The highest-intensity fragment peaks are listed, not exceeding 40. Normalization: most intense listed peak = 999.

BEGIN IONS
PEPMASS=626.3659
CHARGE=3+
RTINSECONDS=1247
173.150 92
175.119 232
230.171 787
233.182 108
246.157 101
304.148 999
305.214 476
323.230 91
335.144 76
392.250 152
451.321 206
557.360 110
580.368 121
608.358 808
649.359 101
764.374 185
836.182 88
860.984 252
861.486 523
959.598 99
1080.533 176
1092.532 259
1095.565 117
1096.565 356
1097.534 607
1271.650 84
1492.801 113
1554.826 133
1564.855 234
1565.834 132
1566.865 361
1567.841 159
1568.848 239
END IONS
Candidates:
  (+304.21)-SQEDTK(+304.21)EK(+304.21) (highly likely, 90%)
Share of listed intensity explained: 16% | Residues the ladder does not order: Q2-E3, T5-K6
Annotation: 305.21: tag ion | 392.25: b1 | 451.32: y1 | 557.36: y4^2 | 580.37: y2 | 649.36: b3 | 764.37: b4

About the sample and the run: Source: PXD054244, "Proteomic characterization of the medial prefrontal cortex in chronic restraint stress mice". Organism of origin: Mus musculus. Conditions of this sample: material: medial prefrontal cortex. Enzymatic digestion was performed using trypsin. The instrument used was Orbitrap Fusion Lumos.